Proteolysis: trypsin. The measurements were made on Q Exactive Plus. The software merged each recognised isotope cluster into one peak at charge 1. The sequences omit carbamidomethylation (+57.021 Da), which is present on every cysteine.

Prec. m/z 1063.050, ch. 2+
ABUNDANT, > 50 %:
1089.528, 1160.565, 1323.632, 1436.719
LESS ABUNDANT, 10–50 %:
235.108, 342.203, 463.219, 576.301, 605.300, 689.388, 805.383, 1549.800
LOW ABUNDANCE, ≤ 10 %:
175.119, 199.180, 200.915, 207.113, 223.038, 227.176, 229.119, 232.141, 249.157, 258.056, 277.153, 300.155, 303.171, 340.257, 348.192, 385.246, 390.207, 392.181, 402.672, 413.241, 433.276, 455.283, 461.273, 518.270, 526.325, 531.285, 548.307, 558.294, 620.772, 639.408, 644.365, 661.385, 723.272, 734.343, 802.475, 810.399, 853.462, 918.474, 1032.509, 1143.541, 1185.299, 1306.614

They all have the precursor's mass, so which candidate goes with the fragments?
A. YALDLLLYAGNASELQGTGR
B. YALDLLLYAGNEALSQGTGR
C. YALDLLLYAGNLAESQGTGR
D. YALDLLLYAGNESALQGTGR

C, sequence YALDLLLYAGNLAESQGTGR. The b and y ions that match come to 17 for A, 18 for B, 20 for C and 17 for D.

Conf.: firm
Fragment assignments: 1323.632 y13, 1160.565 y12, 1089.528 y11, 1436.719 y14, 463.219 b4, 689.388 b6, 1549.800 y15, 576.301 b5, 805.383 y8, 605.300 y6, 235.108 b2, 342.203 int. LDL, 1032.509 y10, 802.475 b7, 413.241 int. ALDL, 300.155 int. ALD, 227.176 int. LL, 734.343 y7, 558.294 b5-H2O, 390.207 y4, 548.307 a5, 348.192 b3, 1306.614 y13-NH3, 229.119 int. LD, 232.141 y2, 918.474 y9, 518.270 y5, 175.119 y1, 207.113 a2, 1143.541 y12-NH3, 340.257 int. LLL, 277.153 int. LY, 199.180 int. LL-CO